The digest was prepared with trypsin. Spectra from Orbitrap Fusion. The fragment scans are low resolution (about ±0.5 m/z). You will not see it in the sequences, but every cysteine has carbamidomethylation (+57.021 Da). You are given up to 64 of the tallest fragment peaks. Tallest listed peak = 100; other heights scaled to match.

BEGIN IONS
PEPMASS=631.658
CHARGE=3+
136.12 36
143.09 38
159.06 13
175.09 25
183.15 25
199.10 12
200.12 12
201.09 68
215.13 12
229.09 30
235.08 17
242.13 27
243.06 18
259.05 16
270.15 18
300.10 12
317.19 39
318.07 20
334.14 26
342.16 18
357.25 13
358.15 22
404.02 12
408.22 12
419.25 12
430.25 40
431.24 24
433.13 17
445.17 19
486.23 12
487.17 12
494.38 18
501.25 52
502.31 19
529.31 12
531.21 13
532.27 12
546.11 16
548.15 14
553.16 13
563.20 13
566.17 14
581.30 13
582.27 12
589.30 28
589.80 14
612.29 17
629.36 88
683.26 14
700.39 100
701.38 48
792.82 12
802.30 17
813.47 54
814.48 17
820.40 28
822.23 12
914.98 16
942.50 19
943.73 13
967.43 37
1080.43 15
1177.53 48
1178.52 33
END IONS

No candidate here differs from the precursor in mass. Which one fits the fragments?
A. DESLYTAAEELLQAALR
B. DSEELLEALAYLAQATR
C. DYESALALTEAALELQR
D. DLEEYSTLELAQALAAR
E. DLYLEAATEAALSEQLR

D. b and y ions that find a matching peak: 3 for A, 3 for B, 4 for C, 13 for D and 2 for E.

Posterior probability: 99%
Peaks accounted for:
175.09 → y(1)
317.19 → y(3)
159.06 → y(3)²⁺
430.25 → y(4)
501.25 → y(5)
629.36 → y(6)
700.39 → y(7)
813.47 → y(8)
942.50 → y(9)
229.09 → b(2)
358.15 → b(3)
487.17 → b(4)
1080.43 → b(9)
300.10 → y(3)-NH3
612.29 → y(6)-NH3
820.40 → b(7)-H2O
201.09 → a(2)
136.12 → immonium Y
502.31 → y(5)+i
701.38 → y(7)+i
814.48 → y(8)+i